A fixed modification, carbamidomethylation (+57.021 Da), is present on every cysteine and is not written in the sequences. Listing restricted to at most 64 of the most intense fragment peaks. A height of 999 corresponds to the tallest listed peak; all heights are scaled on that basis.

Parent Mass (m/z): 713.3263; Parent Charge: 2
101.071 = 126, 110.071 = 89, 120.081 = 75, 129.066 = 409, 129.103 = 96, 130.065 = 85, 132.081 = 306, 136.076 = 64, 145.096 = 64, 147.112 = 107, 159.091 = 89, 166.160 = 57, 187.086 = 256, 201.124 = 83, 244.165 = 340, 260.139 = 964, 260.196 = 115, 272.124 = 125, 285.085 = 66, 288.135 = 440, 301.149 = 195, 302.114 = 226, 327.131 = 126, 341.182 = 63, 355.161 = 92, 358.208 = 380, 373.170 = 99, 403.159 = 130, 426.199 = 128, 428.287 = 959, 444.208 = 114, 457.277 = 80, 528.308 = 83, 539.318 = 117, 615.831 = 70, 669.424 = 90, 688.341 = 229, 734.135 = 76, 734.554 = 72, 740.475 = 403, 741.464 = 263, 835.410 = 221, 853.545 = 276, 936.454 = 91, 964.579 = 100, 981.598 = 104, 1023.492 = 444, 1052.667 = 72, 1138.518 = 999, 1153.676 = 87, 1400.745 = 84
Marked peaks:
147.112,y1 +K
244.165,y2 +P
358.208,y3 +N
457.277,y4 +V
528.308,y5 +A
688.341,y6 +C
835.410,y7 +F
936.454,y8 +T
1023.492,y9 +S
1138.518,y10 +D
288.135,b2 +TW
403.159,b3 +D
129.103,y1-H2O
341.182,y3-NH3
260.139,a2
302.114,int. WD
120.081,Imm-F
159.091,Imm-W
Candidate: TWDSTFCAVNPK
Match confidence: very high
Modifications: only the fixed ones | Chemical formula: C63H92N16O20S | Precursor mass error: -1.0 ppm | Explained intensity: 48% | Cleavages seen: 10 of 11 | Protein's organism: Homo sapiens | Precursor neutral mass: 1424.638 Da | Stretches of unproven order: T1-W2

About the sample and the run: Sample species: Homo sapiens. The sample: strain: HCA2-hTert; material: primary fibroblasts; genotype: wild type; treatment: heavy SILAC labeling (13C6 Arg, 13C6 Lys); time: 4 days of labeling; medium: SILAC MEM with 15% dialyzed FBS; setting: confluent quiescent culture; fraction: 7. These are HCD spectra.